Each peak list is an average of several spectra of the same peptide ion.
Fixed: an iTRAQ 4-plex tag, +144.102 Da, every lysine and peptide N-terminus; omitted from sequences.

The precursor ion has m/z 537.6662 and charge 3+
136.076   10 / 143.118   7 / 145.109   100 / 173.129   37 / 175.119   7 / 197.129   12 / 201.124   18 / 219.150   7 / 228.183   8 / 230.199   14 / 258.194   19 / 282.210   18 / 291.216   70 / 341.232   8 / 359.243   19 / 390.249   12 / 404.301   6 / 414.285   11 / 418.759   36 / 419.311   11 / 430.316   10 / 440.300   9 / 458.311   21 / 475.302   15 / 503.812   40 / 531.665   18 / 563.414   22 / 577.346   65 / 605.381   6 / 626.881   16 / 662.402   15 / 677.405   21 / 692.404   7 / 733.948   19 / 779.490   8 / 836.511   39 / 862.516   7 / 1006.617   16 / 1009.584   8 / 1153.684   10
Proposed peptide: LTVFGIGSEKK
Conf.: 99%
Chemical formula: C66[13C]9H127N16[15N]3O19
Calculated monoisotopic mass: 1609.9769 Da
Matched intensity: 85%
Backbone bonds with an ion: 9 of 10
Residues whose order the peaks leave open: S8-E9
Fragment ions:
145.109: intact tag
173.129: internal TV-CO
201.124: internal TV
230.199: a1
258.194: b1
282.210: y2++
291.216: y1
341.232: b2-H2O
359.243: b2
390.249: y4++
418.759: y5++
430.316: a3
440.300: b3-H2O
458.311: b3
475.302: y6++
503.812: y7++
531.665: p-H2O+++
563.414: y2
577.346: y8++
605.381: b4
626.881: y9++
662.402: b5
677.405: y10++
779.490: y4
836.511: y5
1006.617: y7
1153.684: y8

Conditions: Sample species: Plasmodium falciparum. Fragmentation technique: HCD.